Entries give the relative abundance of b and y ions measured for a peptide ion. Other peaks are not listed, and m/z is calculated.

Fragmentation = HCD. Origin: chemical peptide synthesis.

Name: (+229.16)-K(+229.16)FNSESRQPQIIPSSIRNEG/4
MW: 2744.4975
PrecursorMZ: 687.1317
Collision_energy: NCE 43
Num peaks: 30
294.218 11 b1(2+)
319.125 4 y3
367.752 6 b2(2+)
424.773 8 b3(2+)
430.217 4 y8(2+)
436.587 11 b7(3+)
468.289 6 b4(2+)
475.226 4 y4
479.273 4 b8(3+)
511.624 6 b9(3+)
532.811 21 b5(2+)
554.311 49 b10(3+)
576.327 14 b6(2+)
587.428 10 b1
588.310 5 y5
592.005 18 b11(3+)
629.700 13 b12(3+)
654.377 21 b7(2+)
675.342 11 y6
718.407 4 b8(2+)
762.374 20 y7
766.933 4 b9(2+)
830.962 29 b10(2+)
859.427 100 y8
887.504 12 b11(2+)
944.046 7 b12(2+)
972.511 14 y9
1064.614 4 b5
1085.595 7 y10
1310.706 11 y12

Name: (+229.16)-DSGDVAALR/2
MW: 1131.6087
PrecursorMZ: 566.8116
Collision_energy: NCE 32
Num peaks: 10
175.119 50 y1
345.197 17 b1
529.346 78 y5
604.278 100 b4
701.394 6 y7
703.346 33 b5
774.383 50 b6
788.426 39 y8
845.420 83 b7
958.504 28 b8

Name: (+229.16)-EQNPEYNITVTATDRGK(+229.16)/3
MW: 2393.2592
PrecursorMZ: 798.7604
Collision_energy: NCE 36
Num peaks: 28
295.203 73 y3(2+)
359.213 47 b1
376.276 20 y1
433.297 20 y2
487.271 40 b2
489.283 7 y7(2+)
538.817 7 y8(2+)
589.398 13 y3
601.314 100 b3
645.883 7 y10(2+)
702.904 7 y11(2+)
784.436 53 y12(2+)
827.410 53 b5
848.957 7 y13(2+)
876.510 13 y6
897.483 67 y14(2+)
954.505 20 y15(2+)
977.558 33 y7
990.473 20 b6
1018.534 13 y16(2+)
1076.626 20 y8
1104.516 40 b7
1177.674 40 y9
1217.600 13 b8
1290.758 13 y10
1318.648 7 b9
1404.801 13 y11
1567.864 7 y12

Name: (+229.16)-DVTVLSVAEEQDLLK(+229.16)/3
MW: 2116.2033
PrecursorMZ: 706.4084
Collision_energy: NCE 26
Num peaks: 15
376.276 100 y1
489.360 80 y2
602.444 40 y3
644.382 20 b4
680.880 20 y10(2+)
717.471 40 y4
757.466 27 b5
844.498 20 b6
845.529 20 y5
943.566 33 b7
974.572 13 y6
1014.603 27 b8
1143.646 20 b9
1174.652 13 y8
1272.688 7 b10

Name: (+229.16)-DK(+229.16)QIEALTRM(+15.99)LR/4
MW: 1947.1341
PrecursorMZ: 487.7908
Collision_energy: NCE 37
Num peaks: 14
175.119 29 y1
288.203 7 y2
345.197 14 b1
351.731 18 b2(2+)
415.760 64 b3(2+)
438.758 14 y7(2+)
505.308 14 b9(3+)
535.322 4 y11(3+)
536.824 100 b5(2+)
554.320 4 b10(3+)
572.342 75 b6(2+)
592.015 7 b11(3+)
628.884 14 b7(2+)
679.408 7 b8(2+)

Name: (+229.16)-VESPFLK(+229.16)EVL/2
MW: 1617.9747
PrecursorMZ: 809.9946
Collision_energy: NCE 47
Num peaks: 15
132.102 1 y1
231.170 23 y2
329.239 85 b1
458.281 100 b2
545.313 47 b3
630.392 6 b7(2+)
642.366 7 b4
694.913 3 b8(2+)
717.471 13 y4
789.434 28 b5
830.555 6 y5
902.518 10 b6
977.623 1 y6
1074.676 6 y7
1161.708 1 y8

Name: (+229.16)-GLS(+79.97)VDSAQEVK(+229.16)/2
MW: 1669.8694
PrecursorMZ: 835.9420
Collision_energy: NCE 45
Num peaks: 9
287.192 100 b1
376.276 79 y1
400.276 46 b2
475.344 39 y2
604.387 16 y3
732.445 8 y4
803.482 6 y5
890.514 9 y6
1005.541 3 y7

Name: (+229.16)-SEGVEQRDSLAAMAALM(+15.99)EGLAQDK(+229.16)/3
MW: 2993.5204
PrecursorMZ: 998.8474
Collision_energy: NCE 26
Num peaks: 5
376.276 100 y1
565.786 50 b8(2+)
690.398 50 y4
873.438 100 b15(2+)
929.980 50 b16(2+)

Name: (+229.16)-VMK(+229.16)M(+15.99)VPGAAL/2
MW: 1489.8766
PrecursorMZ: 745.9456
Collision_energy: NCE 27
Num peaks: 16
203.139 2 y2
329.239 13 b1
428.250 61 y5
460.279 4 b2
527.319 4 y6
532.324 70 b5(2+)
580.850 4 b6(2+)
609.361 13 b7(2+)
644.880 84 b8(2+)
674.354 2 y7
680.398 100 b9(2+)
817.537 4 b3
964.572 7 b4
1031.612 2 y8
1063.641 32 b5
1162.653 7 y9

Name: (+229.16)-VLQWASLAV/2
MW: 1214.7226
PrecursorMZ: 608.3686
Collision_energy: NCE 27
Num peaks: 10
118.086 12 y1
189.123 57 y2
302.207 8 y3
389.239 7 y4
570.381 88 b3
756.461 37 b4
827.498 53 b5
914.530 100 b6
1027.614 28 b7
1098.651 10 b8